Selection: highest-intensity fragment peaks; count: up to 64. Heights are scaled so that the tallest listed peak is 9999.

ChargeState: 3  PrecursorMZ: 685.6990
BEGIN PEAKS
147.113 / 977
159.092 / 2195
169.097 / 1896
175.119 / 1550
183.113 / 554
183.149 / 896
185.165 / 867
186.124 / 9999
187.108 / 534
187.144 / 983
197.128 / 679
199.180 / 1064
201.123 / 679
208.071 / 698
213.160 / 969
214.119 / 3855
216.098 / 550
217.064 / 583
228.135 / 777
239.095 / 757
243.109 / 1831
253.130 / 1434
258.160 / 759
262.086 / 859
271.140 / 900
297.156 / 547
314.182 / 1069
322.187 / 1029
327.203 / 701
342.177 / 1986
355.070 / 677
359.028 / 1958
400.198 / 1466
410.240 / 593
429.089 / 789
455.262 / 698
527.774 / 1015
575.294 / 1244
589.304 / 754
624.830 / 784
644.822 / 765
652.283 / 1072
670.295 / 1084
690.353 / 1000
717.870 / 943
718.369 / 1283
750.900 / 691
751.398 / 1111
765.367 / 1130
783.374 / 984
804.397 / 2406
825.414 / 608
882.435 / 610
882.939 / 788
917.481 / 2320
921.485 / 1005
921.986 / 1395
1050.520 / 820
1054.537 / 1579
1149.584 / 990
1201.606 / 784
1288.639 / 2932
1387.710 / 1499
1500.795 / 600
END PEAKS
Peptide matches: {"NVGANVLVSFHLNTANGTAR": "99%"}
Modified residues: none; Elemental formula: C88H143N29O28; Precursor mass error: +4.6 ppm; Explained intensity: 61%; Bond coverage: 13 of 19; Residues the ladder does not order: N1-V2, N5-V6, A15-A19
Fragment ions:
BEGIN PEAKS
147.113 / 977 "?"
159.092 / 2195 "?"
169.097 / 1896 "internal-VS-H2O"
175.119 / 1550 "y1"
183.113 / 554 "?"
183.149 / 896 "?"
185.165 / 867 "internal-VL-CO"
186.124 / 9999 "a2"
187.108 / 534 "internal-VS"
187.144 / 983 "?"
197.128 / 679 "?"
199.180 / 1064 "?"
201.123 / 679 "?"
208.071 / 698 "?"
213.160 / 969 "internal-VL"
214.119 / 3855 "b2"
216.098 / 550 "internal-NT"
217.064 / 583 "?"
228.135 / 777 "internal-LN"
239.095 / 757 "?"
243.109 / 1831 "internal-GAN"
253.130 / 1434 "b3-H2O"
258.160 / 759 "?"
262.086 / 859 "?"
271.140 / 900 "b3"
297.156 / 547 "?"
314.182 / 1069 "a4"
322.187 / 1029 "?"
327.203 / 701 "internal-NVL"
342.177 / 1986 "b4"
355.070 / 677 "?"
359.028 / 1958 "?"
400.198 / 1466 "?"
410.240 / 593 "?"
429.089 / 789 "?"
455.262 / 698 "?"
527.774 / 1015 "y10++"
575.294 / 1244 "?"
589.304 / 754 "y6"
624.830 / 784 "?"
644.822 / 765 "y12++"
652.283 / 1072 "?"
670.295 / 1084 "?"
690.353 / 1000 "y7"
717.870 / 943 "?"
718.369 / 1283 "?"
750.900 / 691 "y14++"
751.398 / 1111 "y14++ 13C"
765.367 / 1130 "?"
783.374 / 984 "?"
804.397 / 2406 "y8"
825.414 / 608 "?"
882.435 / 610 "?"
882.939 / 788 "?"
917.481 / 2320 "y9"
921.485 / 1005 "y18++"
921.986 / 1395 "y18++ 13C"
1050.520 / 820 "?"
1054.537 / 1579 "y10"
1149.584 / 990 "?"
1201.606 / 784 "y11"
1288.639 / 2932 "y12"
1387.710 / 1499 "y13"
1500.795 / 600 "y14"
END PEAKS

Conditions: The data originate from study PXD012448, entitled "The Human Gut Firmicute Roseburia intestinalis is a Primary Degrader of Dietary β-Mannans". Derived from Roseburia intestinalis L1-82. Sample conditions: strain: L1-82; genome: PRJNA30005; medium: YCFA with 0.5% acetylated galactoglucomannan; time: mid-exponential phase. Enzyme used for proteolysis: trypsin. Which instrument and fragmentation? Q Exactive and HCD.